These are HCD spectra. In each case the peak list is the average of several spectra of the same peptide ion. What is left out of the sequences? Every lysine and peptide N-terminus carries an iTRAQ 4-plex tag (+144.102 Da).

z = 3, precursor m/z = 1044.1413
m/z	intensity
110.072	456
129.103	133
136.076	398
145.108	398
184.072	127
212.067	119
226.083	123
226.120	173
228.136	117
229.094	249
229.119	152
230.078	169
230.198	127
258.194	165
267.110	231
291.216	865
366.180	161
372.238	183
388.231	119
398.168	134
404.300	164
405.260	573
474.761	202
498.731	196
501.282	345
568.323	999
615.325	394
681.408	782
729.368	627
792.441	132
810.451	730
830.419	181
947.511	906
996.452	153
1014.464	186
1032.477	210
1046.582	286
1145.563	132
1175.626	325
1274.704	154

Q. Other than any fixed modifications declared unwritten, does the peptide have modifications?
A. Yes - phosphorylation on S11.

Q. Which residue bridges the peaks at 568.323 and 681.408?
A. With a residue mass of 113.084, leucine or isoleucine (L/I) matches the gap of 113.085.

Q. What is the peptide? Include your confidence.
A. INENNTSDIES[+79.9663]DNGEVEVHEIYNK
Conf.: fairly high

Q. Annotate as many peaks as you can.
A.
110.07: Imm-H
136.08: Imm-Y
145.11: tag ion
229.09: internal NN
229.12: internal DI
230.08: internal DN
230.20: a1
258.19: b1
267.11: internal HE
291.22: y1
366.18: internal EVH
372.24: b2
388.23: y2-NH3
405.26: y2
501.28: b3
568.32: y3
615.33: b4
681.41: y4
729.37: b5
792.44: y5-H2O
810.45: y5
830.42: b6
947.51: y6
1014.46: b8-H2O
1032.48: b8
1046.58: y7
1145.56: b9
1175.63: y8
1274.70: y9

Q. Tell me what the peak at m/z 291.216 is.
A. The peak at m/z 291.216 is y1: the last residue (K), charge 1+.

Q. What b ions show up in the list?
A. b1, b2, b3, b4, b5, b6, b8 and b9.

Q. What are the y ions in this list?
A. y1, y2, y3, y4, y5, y6, y7, y8 and y9.